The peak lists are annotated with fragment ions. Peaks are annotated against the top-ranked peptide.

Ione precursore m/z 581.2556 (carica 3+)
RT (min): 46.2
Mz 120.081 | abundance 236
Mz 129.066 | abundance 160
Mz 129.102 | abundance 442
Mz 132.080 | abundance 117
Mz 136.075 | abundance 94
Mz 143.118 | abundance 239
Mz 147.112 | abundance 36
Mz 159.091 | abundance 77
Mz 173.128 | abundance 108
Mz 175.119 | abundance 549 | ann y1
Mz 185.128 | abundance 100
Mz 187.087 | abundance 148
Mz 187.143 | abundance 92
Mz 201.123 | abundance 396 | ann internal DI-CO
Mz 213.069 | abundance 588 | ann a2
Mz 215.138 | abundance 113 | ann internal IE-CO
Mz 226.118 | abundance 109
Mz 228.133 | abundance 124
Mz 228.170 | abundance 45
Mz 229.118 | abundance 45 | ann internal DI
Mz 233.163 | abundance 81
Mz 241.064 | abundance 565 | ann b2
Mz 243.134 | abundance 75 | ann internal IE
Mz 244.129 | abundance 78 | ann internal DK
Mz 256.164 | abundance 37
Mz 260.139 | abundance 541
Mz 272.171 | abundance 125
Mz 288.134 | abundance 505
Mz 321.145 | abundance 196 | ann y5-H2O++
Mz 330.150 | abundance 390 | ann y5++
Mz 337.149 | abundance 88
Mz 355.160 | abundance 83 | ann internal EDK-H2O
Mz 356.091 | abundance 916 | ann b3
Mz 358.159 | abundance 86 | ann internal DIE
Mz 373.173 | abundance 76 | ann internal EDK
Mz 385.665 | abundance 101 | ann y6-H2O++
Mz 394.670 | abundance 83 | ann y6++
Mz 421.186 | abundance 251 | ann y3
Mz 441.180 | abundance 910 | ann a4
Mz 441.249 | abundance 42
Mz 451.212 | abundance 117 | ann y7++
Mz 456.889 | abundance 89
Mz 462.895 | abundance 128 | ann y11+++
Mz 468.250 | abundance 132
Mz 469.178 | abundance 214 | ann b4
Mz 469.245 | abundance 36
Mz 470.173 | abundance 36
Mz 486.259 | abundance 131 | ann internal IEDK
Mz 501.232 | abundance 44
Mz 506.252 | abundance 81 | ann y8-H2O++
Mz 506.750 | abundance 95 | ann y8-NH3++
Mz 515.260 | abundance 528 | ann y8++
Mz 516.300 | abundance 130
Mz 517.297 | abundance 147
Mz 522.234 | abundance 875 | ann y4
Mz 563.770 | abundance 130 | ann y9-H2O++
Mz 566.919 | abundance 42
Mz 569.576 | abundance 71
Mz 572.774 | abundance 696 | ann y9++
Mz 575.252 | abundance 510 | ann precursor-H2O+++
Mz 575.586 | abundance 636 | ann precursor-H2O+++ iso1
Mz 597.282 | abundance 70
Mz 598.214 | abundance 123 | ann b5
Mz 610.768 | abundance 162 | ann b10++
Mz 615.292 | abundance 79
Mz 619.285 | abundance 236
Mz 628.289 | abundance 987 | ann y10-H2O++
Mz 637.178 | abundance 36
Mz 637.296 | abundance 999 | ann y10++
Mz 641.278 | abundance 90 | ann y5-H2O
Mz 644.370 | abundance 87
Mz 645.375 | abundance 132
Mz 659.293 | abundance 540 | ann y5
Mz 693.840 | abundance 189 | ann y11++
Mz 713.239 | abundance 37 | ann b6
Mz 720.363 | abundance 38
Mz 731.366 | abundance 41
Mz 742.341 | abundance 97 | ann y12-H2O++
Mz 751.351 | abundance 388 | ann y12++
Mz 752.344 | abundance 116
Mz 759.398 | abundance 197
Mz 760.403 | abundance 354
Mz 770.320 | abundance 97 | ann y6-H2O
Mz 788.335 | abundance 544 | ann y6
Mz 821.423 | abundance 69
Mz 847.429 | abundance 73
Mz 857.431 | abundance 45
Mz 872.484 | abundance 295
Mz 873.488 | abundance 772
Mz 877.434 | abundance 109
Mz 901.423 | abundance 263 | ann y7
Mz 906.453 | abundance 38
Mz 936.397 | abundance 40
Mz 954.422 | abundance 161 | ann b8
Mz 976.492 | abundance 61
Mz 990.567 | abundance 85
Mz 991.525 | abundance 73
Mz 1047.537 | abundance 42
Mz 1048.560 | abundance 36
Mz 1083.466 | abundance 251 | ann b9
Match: C[Pyro-carbamidomethyl]PDIEDKIEHTMDR 0.75
Measured neutral mass: 1740.745 Da

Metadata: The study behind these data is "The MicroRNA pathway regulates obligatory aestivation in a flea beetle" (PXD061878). Sample organism: Psylliodes chrysocephalus. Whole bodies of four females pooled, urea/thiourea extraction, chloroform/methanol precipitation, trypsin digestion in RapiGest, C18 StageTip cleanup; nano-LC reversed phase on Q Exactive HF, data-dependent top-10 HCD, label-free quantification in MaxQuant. Sample details: material: whole body, adult females (pool of 4). The digest was prepared with trypsin. How were the ions fragmented? By HCD.